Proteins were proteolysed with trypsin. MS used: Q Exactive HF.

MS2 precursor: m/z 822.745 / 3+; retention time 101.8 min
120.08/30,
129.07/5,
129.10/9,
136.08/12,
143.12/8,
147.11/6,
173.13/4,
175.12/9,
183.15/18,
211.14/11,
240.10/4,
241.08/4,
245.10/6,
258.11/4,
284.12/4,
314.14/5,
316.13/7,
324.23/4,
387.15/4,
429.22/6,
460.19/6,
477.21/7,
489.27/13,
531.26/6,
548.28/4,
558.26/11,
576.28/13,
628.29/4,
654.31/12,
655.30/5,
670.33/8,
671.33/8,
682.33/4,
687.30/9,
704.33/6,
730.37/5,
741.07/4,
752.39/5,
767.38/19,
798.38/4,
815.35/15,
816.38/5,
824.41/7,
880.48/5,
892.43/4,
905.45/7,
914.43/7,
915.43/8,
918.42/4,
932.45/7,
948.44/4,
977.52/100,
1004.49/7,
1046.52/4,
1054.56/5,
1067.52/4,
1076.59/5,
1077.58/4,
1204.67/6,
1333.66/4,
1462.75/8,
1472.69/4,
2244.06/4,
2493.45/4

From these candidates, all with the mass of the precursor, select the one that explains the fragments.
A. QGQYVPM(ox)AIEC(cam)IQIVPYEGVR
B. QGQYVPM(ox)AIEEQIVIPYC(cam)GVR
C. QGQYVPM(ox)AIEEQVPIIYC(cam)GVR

Option C: QGQYVPM(ox)AIEEQVPIIYC(cam)GVR. The number of matched b and y ions is 6 for A, 9 for B and 13 for C.

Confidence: 99%
Fragment ions: 175.12 -> y(1), 654.31 -> y(5), 767.38 -> y(6), 880.48 -> y(7), 977.52 -> y(8), 489.27 -> y(8)^2, 1076.59 -> y(9), 1204.67 -> y(10), 1462.75 -> y(12), 314.14 -> b(3), 477.21 -> b(4), 576.28 -> b(5), 1004.49 -> b(9), 460.19 -> b(4)-NH3, 558.26 -> b(5)-H2O, 1472.69 -> b(13)-NH3, 548.28 -> a(5), 183.15 -> int(PI-CO), 211.14 -> int(PI), 240.10 -> int(EQ-H2O), 245.10 -> int(PM(ox)), 258.11 -> int(EQ), 316.13 -> int(PM(ox)A), 429.22 -> int(PM(ox)AI), 687.30 -> int(PM(ox)AIEE), 136.08 -> imm Y